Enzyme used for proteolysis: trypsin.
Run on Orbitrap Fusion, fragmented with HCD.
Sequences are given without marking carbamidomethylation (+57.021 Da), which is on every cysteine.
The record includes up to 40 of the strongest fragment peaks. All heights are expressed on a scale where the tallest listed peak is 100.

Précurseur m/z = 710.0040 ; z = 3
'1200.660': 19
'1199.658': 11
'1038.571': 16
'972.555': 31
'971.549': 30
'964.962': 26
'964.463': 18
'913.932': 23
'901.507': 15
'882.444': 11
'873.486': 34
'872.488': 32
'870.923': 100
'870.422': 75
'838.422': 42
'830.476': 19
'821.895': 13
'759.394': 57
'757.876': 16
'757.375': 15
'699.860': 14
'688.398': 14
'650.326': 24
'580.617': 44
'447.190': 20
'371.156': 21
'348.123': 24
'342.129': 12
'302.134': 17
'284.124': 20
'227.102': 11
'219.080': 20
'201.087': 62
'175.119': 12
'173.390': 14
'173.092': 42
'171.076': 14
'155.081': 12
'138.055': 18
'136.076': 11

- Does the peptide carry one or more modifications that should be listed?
  Yes. What should be reported: oxidation on M11.

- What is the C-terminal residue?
  Arginine, i.e. R.

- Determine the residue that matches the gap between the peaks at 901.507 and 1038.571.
  For a gap of 137.064, the match is histidine (H), with residue mass 137.059.

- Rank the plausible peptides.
  1) AETSPEDVGGM(ox)HAAAGILTER - confident, 99%

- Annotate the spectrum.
  175.119 [y(1)+], 688.398 [y(6)+], 830.476 [y(8)+], 901.507 [y(9)+], 1038.571 [y(10)+], 650.326 [y(13)++], 699.860 [y(14)++], 757.375 [y(15)++], 821.895 [y(16)++], 870.422 [y(17)++], 913.932 [y(18)++], 964.463 [y(19)++], 201.087 [b(2)+], 302.134 [b(3)+], 838.422 [y(17)-CH4SO++], 284.124 [b(3)-H2O+], 371.156 [b(4)-H2O+], 173.092 [a(2)+], 227.102 [internal PE], 342.129 [internal PED], 757.876 [y(15)++ isotope], 870.923 [y(17)++ isotope], 964.962 [y(19)++ isotope]

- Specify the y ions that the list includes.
  y1, y6, y8, y9, y10, y13, y14, y15, y16, y17, y18 and y19.

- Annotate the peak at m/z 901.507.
  m/z 901.507 is identified as y(9)+, representing the last 9 residues (AAAGILTER), charge 1+.

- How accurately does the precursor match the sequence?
  Referenced to the computed m/z of 710.0040, the error is 0.0 ppm.

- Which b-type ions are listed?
  b2 and b3.